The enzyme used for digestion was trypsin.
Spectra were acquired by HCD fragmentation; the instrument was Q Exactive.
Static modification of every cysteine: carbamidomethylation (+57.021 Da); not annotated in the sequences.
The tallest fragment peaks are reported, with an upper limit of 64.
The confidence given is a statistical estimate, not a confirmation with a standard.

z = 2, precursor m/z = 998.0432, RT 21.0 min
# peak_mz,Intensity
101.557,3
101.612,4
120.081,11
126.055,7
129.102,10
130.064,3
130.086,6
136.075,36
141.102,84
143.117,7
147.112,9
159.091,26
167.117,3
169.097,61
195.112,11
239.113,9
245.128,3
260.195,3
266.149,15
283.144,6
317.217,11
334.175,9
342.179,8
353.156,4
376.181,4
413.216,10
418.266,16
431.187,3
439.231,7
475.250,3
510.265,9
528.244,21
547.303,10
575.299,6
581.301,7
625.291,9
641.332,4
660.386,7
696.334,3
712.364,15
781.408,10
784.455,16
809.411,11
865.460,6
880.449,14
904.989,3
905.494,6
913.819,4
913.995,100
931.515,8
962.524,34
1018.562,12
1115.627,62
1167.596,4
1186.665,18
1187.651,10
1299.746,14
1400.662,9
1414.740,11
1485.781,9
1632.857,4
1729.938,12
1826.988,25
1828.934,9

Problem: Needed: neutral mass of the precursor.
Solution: 1994.072 Da, calculated as (m/z − 1.00728) × 2.

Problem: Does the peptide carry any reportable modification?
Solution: No reportable modification.

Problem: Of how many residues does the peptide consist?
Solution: Length: 20 residues.

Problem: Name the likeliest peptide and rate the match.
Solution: APPPFADLAPSASILETGIK (confident)

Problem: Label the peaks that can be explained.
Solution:
147.112,y1
260.195,y2
317.217,y3
418.266,y4
547.303,y5
660.386,y6
1018.562,y10
1115.627,y11
1186.665,y12
1299.746,y13
1632.857,y16
1729.938,y17
865.460,y17^2+
1826.988,y18
913.995,y18^2+
962.524,y19^2+
169.097,b2
266.149,b3
510.265,b5
581.301,b6
696.334,b7
809.411,b8
880.449,b9
129.102,y1-H2O
130.086,y1-NH3
904.989,y18-H2O^2+
905.494,y18-NH3^2+
141.102,a2
167.117,internal PP-CO
195.112,internal PP
245.128,internal PF
342.179,internal PPF
413.216,internal PPFA
431.187,internal PFAD
439.231,internal PPPF
528.244,internal PPFAD
625.291,internal PPPFAD
120.081,imm F

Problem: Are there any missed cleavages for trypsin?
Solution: The peptide contains none.

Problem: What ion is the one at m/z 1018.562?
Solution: The ion observed at m/z 1018.562 is y10. It represents the last 10 residues (SASILETGIK), charge 1+.